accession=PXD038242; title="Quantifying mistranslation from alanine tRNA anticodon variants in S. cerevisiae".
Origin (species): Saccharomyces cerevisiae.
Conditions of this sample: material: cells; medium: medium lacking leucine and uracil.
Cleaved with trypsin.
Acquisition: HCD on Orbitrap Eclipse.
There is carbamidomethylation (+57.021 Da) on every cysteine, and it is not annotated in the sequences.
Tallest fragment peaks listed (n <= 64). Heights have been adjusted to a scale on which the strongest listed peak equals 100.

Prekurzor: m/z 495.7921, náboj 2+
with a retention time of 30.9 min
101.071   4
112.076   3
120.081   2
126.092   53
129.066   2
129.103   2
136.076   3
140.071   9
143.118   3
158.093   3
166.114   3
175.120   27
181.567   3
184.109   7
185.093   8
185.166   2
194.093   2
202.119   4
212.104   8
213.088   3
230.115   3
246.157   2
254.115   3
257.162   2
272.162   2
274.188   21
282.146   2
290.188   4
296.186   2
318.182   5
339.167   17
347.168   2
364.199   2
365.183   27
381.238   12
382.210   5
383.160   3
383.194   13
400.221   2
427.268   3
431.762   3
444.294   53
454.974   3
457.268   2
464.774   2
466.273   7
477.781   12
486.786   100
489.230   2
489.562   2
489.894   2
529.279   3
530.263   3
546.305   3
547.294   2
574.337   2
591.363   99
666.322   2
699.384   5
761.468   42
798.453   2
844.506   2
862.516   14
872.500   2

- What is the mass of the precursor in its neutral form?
  The m/z less the proton mass (1.00728), all multiplied by 2, is 989.570 Da.

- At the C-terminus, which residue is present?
  Residue: arginine (R).

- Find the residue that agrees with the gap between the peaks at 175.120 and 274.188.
  The gap is 99.068, which matches valine (V), residue mass 99.068.

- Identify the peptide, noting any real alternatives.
  QTK[Acetyl]FK[Acetyl]VR
Conf.: 90%

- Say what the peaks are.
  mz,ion
101.071,a_1
120.081,imm(F)
126.092,imm(K(ac)-NH3)
143.118,imm(K(ac))
158.093,y_1-NH3
175.120,y_1
202.119,a_2
212.104,b_2-H2O
213.088,b_2-NH3
230.115,b_2
257.162,y_2-NH3
272.162,TK[Acetyl] internal
274.188,y_2
290.188,K[Acetyl]F-CO internal
296.186,y_4++
318.182,K[Acetyl]F internal
381.238,y_5++
382.210,b_3-H2O
383.194,b_3-NH3
400.221,b_3
427.268,y_3-NH3
431.762,y_6++
444.294,y_3
486.786,parent-H2O++
529.279,b_4-H2O
530.263,b_4-NH3
547.294,b_4
574.337,y_4-NH3
591.363,y_4
699.384,b_5-H2O
761.468,y_5
798.453,b_6-H2O
844.506,y_6-H2O
862.516,y_6

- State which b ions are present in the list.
  b2, b3 and b4.